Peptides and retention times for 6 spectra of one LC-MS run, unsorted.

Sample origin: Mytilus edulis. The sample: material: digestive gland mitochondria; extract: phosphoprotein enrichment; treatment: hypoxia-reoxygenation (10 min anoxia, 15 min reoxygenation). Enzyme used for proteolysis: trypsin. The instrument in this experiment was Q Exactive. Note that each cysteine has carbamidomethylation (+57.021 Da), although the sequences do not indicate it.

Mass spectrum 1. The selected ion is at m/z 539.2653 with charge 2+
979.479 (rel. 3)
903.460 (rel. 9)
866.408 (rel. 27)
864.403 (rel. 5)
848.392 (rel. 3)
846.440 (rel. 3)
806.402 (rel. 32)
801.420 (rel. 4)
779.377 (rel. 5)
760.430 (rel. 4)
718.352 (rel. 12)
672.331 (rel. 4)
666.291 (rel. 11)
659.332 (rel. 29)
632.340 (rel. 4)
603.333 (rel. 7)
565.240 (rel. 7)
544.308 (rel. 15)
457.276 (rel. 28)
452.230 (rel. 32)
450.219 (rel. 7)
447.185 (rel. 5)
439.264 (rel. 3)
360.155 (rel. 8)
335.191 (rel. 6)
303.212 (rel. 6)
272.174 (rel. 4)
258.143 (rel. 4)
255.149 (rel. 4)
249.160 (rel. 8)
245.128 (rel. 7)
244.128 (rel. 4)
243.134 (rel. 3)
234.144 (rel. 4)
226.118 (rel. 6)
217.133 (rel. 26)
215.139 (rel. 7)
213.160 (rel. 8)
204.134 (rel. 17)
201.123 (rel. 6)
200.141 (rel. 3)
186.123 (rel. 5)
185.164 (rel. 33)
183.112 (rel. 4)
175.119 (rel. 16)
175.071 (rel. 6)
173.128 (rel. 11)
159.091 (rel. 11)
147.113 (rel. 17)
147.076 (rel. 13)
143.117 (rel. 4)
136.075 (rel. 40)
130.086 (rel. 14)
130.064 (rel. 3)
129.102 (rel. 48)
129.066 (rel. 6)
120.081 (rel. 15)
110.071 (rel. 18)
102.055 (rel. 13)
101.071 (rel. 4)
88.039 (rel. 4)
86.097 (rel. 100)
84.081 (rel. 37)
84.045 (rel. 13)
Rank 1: SSPFDSPGVGK (99%)
Matched peaks:
  147.113 y1
  204.134 y2
  457.276 y5
  544.308 y6
  659.332 y7
  806.402 y8
  903.460 y9
  452.230 y9^2+
  175.071 b2
  129.102 y1-H2O
  130.086 y1-NH3
  186.123 y2-H2O
  147.076 a2
  244.128 a3
  360.155 int. PFD
  447.185 int. SPFD
  84.081 Imm-K-NH3
  88.039 Imm-D
  120.081 Imm-F
Likely interfering peptide: VISLTDDTSK, 2+, precursor 539.78. Ions: b2 213.160, y2 234.144, y3 335.191, y4 450.219, y6 666.291, y7 779.377, y8 866.408
RT (min): 55.1

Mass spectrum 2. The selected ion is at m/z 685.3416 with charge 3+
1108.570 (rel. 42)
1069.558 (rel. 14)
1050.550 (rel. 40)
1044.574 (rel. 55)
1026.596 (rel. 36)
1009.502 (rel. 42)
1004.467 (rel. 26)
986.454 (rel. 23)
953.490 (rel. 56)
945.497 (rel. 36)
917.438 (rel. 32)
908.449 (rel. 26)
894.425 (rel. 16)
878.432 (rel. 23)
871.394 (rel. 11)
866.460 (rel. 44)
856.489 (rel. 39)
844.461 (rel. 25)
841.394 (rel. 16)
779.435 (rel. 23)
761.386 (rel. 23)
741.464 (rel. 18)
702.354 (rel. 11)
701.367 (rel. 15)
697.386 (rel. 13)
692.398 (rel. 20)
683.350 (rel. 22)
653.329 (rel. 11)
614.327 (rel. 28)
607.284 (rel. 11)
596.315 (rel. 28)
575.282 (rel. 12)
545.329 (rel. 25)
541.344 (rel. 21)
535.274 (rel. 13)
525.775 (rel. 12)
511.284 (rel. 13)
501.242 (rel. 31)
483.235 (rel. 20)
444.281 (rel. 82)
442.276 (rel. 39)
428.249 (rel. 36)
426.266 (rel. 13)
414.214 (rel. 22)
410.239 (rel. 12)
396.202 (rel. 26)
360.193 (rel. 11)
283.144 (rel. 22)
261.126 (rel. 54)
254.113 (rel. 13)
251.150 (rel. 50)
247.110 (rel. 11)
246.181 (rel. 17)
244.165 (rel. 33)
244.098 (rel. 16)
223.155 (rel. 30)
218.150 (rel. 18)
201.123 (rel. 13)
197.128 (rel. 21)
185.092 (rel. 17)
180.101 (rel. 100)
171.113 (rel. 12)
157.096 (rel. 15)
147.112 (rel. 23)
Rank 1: HLYSISTDSPSSSFTPTVK (99%)
Matched peaks:
  147.112 y1
  246.181 y2
  444.281 y4
  545.329 y5
  692.398 y6
  779.435 y7
  866.460 y8
  953.490 y9
  1050.550 y10
  525.775 y10^2+
  251.150 b2
  414.214 b3
  501.242 b4
  614.327 b5
  701.367 b6
  917.438 b8
  1004.467 b9
  426.266 y4-H2O
  396.202 b3-H2O
  483.235 b4-H2O
  596.315 b5-H2O
  683.350 b6-H2O
  986.454 b9-H2O
  223.155 a2
  157.096 int. SP-CO
  185.092 int. SP
  201.123 int. SI
RT (min): 76.9

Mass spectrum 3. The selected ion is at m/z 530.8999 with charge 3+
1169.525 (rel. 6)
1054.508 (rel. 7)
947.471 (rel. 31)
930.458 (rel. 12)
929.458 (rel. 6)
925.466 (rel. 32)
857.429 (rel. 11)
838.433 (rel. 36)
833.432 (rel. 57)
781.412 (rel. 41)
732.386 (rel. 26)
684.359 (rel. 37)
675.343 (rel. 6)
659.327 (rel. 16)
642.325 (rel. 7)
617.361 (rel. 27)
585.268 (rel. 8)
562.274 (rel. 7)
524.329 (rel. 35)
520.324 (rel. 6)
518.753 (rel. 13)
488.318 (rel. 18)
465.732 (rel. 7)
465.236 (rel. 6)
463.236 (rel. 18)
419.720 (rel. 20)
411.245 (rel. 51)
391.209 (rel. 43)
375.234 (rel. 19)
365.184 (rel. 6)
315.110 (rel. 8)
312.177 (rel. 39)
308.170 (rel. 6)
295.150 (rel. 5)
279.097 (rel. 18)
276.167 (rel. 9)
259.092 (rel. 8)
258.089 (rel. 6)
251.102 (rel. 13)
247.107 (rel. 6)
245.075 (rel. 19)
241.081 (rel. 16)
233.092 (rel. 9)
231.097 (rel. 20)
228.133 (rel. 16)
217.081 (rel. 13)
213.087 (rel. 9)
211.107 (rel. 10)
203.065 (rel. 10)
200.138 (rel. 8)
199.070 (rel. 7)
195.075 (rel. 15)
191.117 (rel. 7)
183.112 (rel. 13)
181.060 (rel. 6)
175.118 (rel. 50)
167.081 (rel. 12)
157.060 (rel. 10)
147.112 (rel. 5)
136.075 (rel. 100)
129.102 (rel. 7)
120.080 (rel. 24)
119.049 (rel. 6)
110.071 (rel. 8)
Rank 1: EEYDESGPCIVHR (99%)
Matched peaks:
  175.118 y1
  312.177 y2
  411.245 y3
  524.329 y4
  684.359 y5
  781.412 y6
  391.209 y6^2+
  838.433 y7
  419.720 y7^2+
  925.466 y8
  463.236 y8^2+
  1054.508 y9
  1169.525 y10
  585.268 y10^2+
  259.092 b2
  295.150 y2-NH3
  518.753 y9-H2O^2+
  241.081 b2-H2O
  231.097 a2
  199.070 int. ES-H2O
  217.081 int. ES
  245.075 int. DE
  251.102 int. YD-CO
  258.089 int. PC
  279.097 int. YD
  315.110 int. GPC
  110.071 Imm-H
  136.075 Imm-Y
RT (min): 53.6

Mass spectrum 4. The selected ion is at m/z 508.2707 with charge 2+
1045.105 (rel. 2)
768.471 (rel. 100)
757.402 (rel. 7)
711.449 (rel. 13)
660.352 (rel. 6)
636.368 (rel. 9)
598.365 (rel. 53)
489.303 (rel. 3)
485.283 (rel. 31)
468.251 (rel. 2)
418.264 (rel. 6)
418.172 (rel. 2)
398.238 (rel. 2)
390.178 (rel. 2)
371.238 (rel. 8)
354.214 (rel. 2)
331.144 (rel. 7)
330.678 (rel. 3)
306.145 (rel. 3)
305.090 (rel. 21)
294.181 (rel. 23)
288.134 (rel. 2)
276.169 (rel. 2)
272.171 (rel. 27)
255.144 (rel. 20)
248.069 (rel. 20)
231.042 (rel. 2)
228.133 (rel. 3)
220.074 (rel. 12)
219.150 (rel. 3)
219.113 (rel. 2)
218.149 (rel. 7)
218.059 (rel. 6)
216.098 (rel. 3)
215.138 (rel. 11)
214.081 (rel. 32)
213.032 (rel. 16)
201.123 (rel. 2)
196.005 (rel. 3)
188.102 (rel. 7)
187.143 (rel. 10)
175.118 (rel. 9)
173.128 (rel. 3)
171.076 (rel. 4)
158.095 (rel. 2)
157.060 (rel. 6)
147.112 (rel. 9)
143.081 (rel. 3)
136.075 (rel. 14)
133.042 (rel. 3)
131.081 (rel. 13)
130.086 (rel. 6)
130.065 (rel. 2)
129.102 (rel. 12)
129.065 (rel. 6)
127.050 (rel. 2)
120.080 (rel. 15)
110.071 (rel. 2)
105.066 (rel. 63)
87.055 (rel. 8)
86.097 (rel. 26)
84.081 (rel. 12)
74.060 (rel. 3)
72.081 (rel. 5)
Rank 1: SCGLLNVPR (99%)
Matched peaks:
  175.118 y1
  272.171 y2
  371.238 y3
  485.283 y4
  598.365 y5
  711.449 y6
  768.471 y7
  248.069 b2
  305.090 b3
  418.172 b4
  255.144 y2-NH3
  354.214 y3-NH3
  468.251 y4-NH3
  220.074 a2
  390.178 a4
  218.059 int. CG
  228.133 int. LN
  331.144 int. CGL
  398.238 int. GLLN
  72.081 Imm-V
  86.097 Imm-L/I
  87.055 Imm-N
  133.042 Imm-C(cam)
RT (min): 61.0

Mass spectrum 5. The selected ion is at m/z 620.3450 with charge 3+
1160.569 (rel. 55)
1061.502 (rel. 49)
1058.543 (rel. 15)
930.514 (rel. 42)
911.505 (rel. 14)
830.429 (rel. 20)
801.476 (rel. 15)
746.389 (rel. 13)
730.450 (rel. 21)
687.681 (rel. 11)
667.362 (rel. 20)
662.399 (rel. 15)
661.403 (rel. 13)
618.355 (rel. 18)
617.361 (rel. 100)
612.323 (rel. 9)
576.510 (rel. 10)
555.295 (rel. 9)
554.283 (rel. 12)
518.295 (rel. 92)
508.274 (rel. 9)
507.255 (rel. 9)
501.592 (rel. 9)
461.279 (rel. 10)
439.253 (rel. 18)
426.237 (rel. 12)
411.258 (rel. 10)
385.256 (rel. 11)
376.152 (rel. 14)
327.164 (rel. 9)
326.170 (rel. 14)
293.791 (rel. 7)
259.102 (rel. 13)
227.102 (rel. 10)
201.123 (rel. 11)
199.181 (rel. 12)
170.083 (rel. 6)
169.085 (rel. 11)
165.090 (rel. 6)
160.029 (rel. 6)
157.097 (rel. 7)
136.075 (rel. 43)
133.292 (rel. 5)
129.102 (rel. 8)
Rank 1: LPEVLDYVEAIVGSNIK (99%)
Matched peaks:
  461.279 y4
  518.295 y5
  617.361 y6
  730.450 y7
  801.476 y8
  930.514 y9
  439.253 b4
  667.362 b6
  830.429 b7
  1058.543 b9
  129.102 y1-H2O
  911.505 b8-H2O
  411.258 a4
  157.097 int. VG
  227.102 int. PE
  259.102 int. GSN
  326.170 int. PEV
  554.283 int. PEVLD
  136.075 Imm-Y
RT (min): 152.6

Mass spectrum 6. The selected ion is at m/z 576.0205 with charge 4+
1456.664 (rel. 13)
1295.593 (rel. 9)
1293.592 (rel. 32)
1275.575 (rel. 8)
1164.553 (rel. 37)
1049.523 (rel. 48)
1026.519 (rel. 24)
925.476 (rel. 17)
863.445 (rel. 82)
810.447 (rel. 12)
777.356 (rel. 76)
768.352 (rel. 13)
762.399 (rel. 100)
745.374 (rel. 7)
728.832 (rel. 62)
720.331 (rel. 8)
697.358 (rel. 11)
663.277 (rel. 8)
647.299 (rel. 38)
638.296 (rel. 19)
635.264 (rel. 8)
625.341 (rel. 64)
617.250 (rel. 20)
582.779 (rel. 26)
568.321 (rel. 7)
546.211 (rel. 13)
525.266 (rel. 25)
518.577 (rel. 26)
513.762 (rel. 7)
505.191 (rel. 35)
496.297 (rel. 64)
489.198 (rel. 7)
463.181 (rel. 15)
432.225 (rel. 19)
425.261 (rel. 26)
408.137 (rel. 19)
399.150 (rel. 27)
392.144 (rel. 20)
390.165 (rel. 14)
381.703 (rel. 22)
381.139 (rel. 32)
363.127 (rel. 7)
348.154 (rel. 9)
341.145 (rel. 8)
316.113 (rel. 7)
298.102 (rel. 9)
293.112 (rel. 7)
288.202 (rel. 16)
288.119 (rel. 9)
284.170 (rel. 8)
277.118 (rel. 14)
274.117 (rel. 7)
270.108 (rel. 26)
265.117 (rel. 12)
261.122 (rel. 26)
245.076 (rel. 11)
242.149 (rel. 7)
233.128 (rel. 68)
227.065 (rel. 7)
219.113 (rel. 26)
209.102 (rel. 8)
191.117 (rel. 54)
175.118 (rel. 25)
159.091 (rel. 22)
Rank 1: AFEDATLPYEDWTHEAHLR (99%)
Matched peaks:
  175.118 y1
  288.202 y2
  425.261 y3
  496.297 y4
  625.341 y5
  762.399 y6
  381.703 y6^2+
  863.445 y7
  432.225 y7^2+
  1049.523 y8
  525.266 y8^2+
  1164.553 y9
  582.779 y9^2+
  1293.592 y10
  647.299 y10^2+
  1456.664 y11
  728.832 y11^2+
  777.356 y12^2+
  518.577 y12^3+
  219.113 b2
  348.154 b3
  463.181 b4
  635.264 b6
  745.374 y6-NH3
  1275.575 y10-H2O
  638.296 y10-H2O^2+
  768.352 y12-H2O^2+
  617.250 b6-H2O
  191.117 a2
  209.102 int. AH
  227.065 int. ED-H2O
  233.128 int. PY-CO
  245.076 int. ED
  261.122 int. PY
  265.117 int. YE-CO
  270.108 int. DAT-H2O
  277.118 int. FE
  288.119 int. DAT
  293.112 int. YE
  298.102 int. EDA-H2O
  316.113 int. EDA
  390.165 int. PYE
  392.144 int. FED
  408.137 int. YED
  505.191 int. PYED
  159.091 Imm-W
RT (min): 105.9